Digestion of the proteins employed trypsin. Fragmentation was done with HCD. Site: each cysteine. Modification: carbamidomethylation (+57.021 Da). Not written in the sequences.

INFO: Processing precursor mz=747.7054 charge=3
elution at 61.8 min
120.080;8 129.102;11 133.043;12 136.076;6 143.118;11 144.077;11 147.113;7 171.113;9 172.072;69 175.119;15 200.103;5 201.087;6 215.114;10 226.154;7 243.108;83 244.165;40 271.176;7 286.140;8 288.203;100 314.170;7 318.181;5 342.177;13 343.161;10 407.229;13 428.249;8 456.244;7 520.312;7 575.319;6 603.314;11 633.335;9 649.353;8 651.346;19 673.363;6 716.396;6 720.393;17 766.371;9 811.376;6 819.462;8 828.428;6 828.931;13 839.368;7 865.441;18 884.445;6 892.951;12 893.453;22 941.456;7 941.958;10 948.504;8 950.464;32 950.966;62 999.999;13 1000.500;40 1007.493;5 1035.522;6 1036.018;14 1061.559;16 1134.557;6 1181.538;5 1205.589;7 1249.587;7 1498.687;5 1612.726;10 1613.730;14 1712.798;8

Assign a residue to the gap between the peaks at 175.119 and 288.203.
Delta = 113.084; match: leucine or isoleucine (L/I) (residue mass 113.084).

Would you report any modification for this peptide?
Yes, record carbamylation on the N-terminus.

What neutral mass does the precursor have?
2240.094 Da = 3 × (m/z − 1.00728).

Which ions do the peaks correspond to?
175.119 (y1 +R), 288.203 (y2 +I), 651.346 (y5 +TFD), 766.371 (y6 +D), 865.441 (y7 +V), 1061.559 (y9 +PV), 673.363 (y11++ +RQ), 828.428 (y13++ +YF), 892.951 (y14++ +E), 950.464 (y15++ +D), 999.999 (y16++ +V), 1035.522 (y17++ +A), 172.072 (b2 +(+43.01)-GA), 243.108 (b3 +A), 342.177 (b4 +V), 271.176 (y2-NH3), 633.335 (y5-H2O), 884.445 (y14-NH3++), 941.456 (y15-H2O++), 941.958 (y15-NH3++), 144.077 (a2), 215.114 (a3), 143.118 (internal AV-CO), 171.113 (internal AV), 286.140 (internal AVD), 314.170 (internal VVD), 120.080 (imm. F), 136.076 (imm. Y), 893.453 (y14++ iso1), 950.966 (y15++ iso1), 1036.018 (y17++ iso1)

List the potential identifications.
* (+43.01)-GAAVDEYFRQPVVDTFDIR, 0.99

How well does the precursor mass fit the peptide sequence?
Since the calculated m/z is 747.7027, the error works out to +3.6 ppm.

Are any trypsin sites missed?
1 found, after R9.

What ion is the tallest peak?
You are looking at y2 at m/z 288.203, which corresponds to the last 2 residues (IR), charge 1+.